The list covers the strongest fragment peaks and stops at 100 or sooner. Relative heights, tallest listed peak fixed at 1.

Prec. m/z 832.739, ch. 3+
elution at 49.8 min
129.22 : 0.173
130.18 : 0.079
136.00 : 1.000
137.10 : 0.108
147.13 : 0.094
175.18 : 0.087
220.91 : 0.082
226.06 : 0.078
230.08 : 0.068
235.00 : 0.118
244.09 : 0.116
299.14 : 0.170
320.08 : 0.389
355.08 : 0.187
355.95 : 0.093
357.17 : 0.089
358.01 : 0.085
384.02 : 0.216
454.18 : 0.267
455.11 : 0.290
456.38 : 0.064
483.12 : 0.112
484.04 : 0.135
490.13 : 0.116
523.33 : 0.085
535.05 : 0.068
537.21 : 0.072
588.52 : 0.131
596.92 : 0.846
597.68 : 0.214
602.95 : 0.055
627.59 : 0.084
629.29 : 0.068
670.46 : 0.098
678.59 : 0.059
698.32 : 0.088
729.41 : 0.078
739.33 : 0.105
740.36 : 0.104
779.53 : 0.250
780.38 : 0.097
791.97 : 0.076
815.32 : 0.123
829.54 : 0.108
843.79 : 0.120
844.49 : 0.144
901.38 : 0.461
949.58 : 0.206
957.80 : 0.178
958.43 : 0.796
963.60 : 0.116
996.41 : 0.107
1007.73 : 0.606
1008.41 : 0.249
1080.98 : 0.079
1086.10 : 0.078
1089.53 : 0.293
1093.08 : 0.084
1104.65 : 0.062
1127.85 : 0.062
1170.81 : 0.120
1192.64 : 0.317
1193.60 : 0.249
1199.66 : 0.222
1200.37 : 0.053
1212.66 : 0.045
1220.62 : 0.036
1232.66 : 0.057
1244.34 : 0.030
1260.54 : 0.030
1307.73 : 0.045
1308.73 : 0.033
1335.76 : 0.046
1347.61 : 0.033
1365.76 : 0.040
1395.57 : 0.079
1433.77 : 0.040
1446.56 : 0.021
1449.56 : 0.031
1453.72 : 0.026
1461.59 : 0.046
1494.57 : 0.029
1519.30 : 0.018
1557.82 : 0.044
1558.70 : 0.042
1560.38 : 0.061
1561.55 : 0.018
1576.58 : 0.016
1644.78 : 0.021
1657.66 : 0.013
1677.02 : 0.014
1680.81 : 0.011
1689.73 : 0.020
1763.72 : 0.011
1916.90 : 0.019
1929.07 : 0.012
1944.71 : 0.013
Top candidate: VGYYVNNEYSDPELRENPPLK (prob. 95%)
PTMs: none
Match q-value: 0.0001
Fragment ions: {"immonium Y": 136.00, "y10^2": 596.92, "y16^2": 958.43, "y17^2": 1007.73, "y15^2": 901.38, "b3": 320.08, "y10": 1192.64, "a4": 455.11, "y4": 454.18, "y13^2": 779.53, "y10+i": 1193.60, "y8-17 or y16-17^2": 949.58, "a2 or y1-18": 129.22, "y8^2": 484.04, "y19^2": 1170.81, "y14^2": 843.79, "b4": 483.12, "y1": 147.13, "y12^2": 698.32, "y11": 1307.73, "y13": 1557.82, "y13+i": 1558.70, "y11+i": 1308.73}

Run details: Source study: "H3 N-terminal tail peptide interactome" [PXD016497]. The sample was prepared from Xenopus laevis. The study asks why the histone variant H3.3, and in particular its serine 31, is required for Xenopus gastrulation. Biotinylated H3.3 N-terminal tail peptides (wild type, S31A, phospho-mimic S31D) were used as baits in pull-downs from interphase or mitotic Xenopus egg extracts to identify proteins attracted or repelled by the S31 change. Sample conditions: material: egg extract; extract: biotinylated H3.3 N-terminal tail peptide pull-down, streptavidin beads. Protein digestion was performed with trypsin. Spectra from Orbitrap Fusion, fragmentation method HCD. The fragment scans are low resolution (about ±0.5 m/z).